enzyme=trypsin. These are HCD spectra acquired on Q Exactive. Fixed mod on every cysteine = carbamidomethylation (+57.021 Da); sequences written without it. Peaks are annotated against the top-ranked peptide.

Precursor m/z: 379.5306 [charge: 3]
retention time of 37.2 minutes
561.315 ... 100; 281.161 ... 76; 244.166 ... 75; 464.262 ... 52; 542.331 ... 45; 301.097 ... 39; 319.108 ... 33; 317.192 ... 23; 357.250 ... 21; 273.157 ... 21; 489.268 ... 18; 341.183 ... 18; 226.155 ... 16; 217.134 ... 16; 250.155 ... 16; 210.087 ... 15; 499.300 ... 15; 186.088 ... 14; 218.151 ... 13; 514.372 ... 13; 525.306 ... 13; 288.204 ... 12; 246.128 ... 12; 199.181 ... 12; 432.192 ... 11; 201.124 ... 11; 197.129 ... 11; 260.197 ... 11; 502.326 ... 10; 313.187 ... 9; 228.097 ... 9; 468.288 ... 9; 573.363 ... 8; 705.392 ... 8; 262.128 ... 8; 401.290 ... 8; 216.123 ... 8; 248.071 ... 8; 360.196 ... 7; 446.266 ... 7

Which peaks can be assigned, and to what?
y2 +PK at 244.166; y3 +L at 357.250; y5 +GQ at 542.331; y6 +Y at 705.392; b3 +ASC at 319.108; b4 +L at 432.192; y2-H2O at 226.155; y5-NH3 at 525.306; b3-H2O at 301.097

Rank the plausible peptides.
ASCLYGQLPK
Posterior probability: 99%

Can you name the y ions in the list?
y2, y3, y5 and y6.

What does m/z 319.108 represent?
m/z 319.108 is labelled b3, which refers to the first 3 residues (ASC), charge 1+.

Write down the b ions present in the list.
b3 and b4.